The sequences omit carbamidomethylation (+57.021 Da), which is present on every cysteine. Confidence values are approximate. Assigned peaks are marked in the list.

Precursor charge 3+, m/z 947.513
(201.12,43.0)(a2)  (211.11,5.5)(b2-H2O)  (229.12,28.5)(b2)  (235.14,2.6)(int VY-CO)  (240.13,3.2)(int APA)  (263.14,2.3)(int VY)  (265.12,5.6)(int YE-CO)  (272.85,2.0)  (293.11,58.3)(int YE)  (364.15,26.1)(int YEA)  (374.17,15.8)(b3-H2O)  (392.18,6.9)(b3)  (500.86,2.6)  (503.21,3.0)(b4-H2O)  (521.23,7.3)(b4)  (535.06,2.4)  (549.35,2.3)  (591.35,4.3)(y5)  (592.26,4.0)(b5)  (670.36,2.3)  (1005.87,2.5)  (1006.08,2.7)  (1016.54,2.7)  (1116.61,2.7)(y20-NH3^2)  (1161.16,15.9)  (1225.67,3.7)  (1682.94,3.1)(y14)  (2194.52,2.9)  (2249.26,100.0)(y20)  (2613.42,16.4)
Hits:
#1 EVYEAPAALTIIEAHRDLEKMVLTK (90%)
Modified residues: none
Formula: C127H210N32O39S
Monoisotopic mass: 2839.5154 Da
Share of listed intensity explained: 85%
Backbone bonds with an ion: 6 of 24
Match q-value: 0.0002
Protein: Argininosuccinate synthase (argG, A0A060HL48)
Residues: 273-297
Taxon: Nitrososphaera viennensis
Precursor neutral mass: 2839.517 Da

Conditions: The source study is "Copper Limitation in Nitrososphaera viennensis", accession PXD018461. The biological source of the sample is Nitrososphaera viennensis EN76. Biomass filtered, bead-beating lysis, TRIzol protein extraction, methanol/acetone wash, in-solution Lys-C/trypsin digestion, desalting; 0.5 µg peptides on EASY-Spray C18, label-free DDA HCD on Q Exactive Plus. The digest was prepared with trypsin. The mass spectrometer was Q Exactive Plus. Peaks come from MaxQuant's processed lists, in which most multiply charged fragments are given as 1+.